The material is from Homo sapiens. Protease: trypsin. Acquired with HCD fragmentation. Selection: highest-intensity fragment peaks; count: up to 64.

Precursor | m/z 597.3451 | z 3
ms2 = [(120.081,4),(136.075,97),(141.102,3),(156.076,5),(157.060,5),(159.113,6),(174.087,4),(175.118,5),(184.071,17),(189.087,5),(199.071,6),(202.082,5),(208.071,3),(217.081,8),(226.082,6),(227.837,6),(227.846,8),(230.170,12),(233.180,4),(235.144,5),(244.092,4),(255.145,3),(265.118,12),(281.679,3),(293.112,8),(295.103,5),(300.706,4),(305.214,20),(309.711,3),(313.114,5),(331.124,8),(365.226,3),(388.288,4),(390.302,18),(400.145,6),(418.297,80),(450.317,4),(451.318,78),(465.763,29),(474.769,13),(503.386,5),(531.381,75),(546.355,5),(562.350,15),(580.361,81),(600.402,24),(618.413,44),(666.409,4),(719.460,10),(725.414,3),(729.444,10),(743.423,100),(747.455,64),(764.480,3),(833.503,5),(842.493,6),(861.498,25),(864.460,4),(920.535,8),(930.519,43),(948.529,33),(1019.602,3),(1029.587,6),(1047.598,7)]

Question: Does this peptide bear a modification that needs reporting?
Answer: Yes, it has a TMTpro tag on the N-terminus and a TMTpro tag on K10.

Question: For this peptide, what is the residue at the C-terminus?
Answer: Lysine (K)

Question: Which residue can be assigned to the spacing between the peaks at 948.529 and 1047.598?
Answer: The gap amounts to 99.069; the matching residue is valine (V) at residue mass 99.068.

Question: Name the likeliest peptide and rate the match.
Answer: (tmtpro)-LISENSVYEK(tmtpro)
Probability correct: 0.99
Close rivals: n/a

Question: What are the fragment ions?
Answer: y1 451.318 | y2 580.361 | y3 743.423 | y4 842.493 | b1 418.297 | b2 531.381 | b3 618.413 | b4 747.455 | b5 861.498 | b6 948.529 | b7 1047.598 | y2-H2O 562.350 | y2-H2O++ 281.679 | y3-H2O 725.414 | b3-H2O 600.402 | b4-H2O 729.444 | b6-H2O 930.519 | b7-H2O 1029.587 | a1 390.302 | a2 503.386 | a4 719.460 | a5 833.503 | a6 920.535 | a7 1019.602 | int(NS-CO) 174.087 | int(NS-H2O) 184.071 | int(SE-CO) 189.087 | int(SE-H2O) 199.071 | int(NS) 202.082 | int(SE) 217.081 | int(EN-H2O) 226.082 | int(EN) 244.092 | int(YE-CO) 265.118 | int(YE) 293.112 | int(SEN-H2O) 313.114 | int(SEN) 331.124 | immonium Y 136.075 | tag ion 305.214

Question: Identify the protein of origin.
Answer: Chromatin assembly factor 1 subunit A (CHAF1A, Q13111), residues 801 to 810.

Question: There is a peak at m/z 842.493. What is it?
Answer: Ion y4 is the peak at m/z 842.493: the last 4 residues (VYEK), charge 1+.